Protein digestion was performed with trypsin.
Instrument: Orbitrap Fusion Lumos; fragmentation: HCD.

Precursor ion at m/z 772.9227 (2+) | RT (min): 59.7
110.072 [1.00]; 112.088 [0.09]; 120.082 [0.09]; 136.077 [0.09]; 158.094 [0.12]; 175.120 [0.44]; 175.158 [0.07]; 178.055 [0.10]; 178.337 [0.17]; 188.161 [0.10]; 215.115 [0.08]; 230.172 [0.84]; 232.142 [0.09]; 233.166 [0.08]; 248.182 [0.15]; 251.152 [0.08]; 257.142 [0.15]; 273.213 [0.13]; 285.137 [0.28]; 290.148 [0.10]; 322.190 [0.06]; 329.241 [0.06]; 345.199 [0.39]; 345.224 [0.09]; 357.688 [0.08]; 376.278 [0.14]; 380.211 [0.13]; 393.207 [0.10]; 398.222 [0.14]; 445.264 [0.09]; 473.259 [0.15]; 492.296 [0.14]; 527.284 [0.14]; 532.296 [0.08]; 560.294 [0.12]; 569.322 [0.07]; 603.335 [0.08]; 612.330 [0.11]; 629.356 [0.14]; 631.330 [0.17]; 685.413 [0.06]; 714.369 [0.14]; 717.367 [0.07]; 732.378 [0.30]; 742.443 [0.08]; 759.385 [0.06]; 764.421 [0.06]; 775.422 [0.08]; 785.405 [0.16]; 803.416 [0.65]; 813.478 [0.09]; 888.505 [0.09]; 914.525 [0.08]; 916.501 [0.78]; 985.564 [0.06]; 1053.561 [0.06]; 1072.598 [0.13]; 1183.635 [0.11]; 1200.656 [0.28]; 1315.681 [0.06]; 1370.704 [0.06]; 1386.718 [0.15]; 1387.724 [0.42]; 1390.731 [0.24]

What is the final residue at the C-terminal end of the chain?
Arginine, R.

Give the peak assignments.
175.120 -> y1 +R | 232.142 -> y2 +G | 345.224 -> y3 +L | 492.296 -> y4 +F | 629.356 -> y5 +H | 742.443 -> y6 +L | 813.478 -> y7 +A | 914.525 -> y8 +T | 985.564 -> y9 +A | 1072.598 -> y10 +S | 1200.656 -> y11 +Q | 345.199 -> b1 +[+229.1629]-D | 473.259 -> b2 +Q | 560.294 -> b3 +S | 631.330 -> b4 +A | 732.378 -> b5 +T | 803.416 -> b6 +A | 916.501 -> b7 +L | 1053.561 -> b8 +H | 527.284 -> b8^2 | 158.094 -> y1-17 | 215.115 -> y2-17 | 612.330 -> y5-17 | 1183.635 -> y11-17 | 714.369 -> b5-18 | 785.405 -> b6-18 | 445.264 -> a2 | 532.296 -> a3 | 603.335 -> a4 | 775.422 -> a6 | 888.505 -> a7 | 764.421 -> p-17^2 | 251.152 -> int LH | 257.142 -> int HF-28 | 285.137 -> int HF | 322.190 -> int ALH | 398.222 -> int LHF | 110.072 -> immonium H | 112.088 -> immonium R-17 | 120.082 -> immonium F | 230.172 -> intact tag

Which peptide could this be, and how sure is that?
  [+229.1629]-DQSATALHFLGR [very strong, 99%]

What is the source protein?
Angiotensinogen (AGT, P01019, Homo sapiens), residues 457 to 468.